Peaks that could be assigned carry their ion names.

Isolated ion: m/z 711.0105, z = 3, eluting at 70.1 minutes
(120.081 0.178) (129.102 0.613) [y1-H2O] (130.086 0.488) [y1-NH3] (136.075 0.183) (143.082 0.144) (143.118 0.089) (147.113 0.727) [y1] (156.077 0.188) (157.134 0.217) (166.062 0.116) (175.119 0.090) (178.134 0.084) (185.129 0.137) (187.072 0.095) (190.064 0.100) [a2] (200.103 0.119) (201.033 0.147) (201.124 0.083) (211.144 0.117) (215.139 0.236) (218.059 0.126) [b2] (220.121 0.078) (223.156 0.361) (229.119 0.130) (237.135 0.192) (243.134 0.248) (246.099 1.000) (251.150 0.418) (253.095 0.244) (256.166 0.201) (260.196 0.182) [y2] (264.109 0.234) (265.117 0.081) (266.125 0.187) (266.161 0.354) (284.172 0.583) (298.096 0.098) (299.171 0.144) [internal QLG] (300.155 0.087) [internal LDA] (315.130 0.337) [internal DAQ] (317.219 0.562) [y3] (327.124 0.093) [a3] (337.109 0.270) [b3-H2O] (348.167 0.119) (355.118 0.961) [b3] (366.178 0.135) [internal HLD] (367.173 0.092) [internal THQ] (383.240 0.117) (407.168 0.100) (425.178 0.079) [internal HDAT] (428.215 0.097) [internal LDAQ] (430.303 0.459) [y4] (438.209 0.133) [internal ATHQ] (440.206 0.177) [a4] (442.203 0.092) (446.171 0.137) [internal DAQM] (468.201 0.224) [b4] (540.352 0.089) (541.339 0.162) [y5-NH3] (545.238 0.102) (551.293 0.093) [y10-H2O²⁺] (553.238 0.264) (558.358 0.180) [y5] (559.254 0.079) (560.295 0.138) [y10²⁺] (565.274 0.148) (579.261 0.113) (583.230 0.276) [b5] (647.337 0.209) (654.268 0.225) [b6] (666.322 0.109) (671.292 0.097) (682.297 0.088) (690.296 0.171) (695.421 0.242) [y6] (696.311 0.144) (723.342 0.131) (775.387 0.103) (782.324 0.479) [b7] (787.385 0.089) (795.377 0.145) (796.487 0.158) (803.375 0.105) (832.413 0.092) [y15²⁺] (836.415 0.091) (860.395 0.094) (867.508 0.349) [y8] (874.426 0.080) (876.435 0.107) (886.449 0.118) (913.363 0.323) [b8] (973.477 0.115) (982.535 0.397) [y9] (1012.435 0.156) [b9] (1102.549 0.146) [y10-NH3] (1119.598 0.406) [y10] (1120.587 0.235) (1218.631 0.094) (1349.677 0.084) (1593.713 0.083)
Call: GC[Carbamidomethyl]HLDAQMVHDATHQLGLK
Confidence: firm
Formula: C89H143N29O28S2 | Calculated monoisotopic mass: 2130.0099 Da | Precursor error: -0.1 ppm | Cleavages seen: 16 of 18 | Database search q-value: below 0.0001 | Protein's organism: Proteus mirabilis | Precursor neutral mass: 2130.010 Da

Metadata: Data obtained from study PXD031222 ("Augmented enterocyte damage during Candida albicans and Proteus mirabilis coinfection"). Species listed for the study: Candida albicans and Proteus mirabilis HI4320. The sample: strain: HI4320; medium: KBM cell culture medium; treatment: none (unconditioned medium); time: 5 h. The enzyme used for digestion was trypsin. For these measurements the instrument was Q Exactive HF.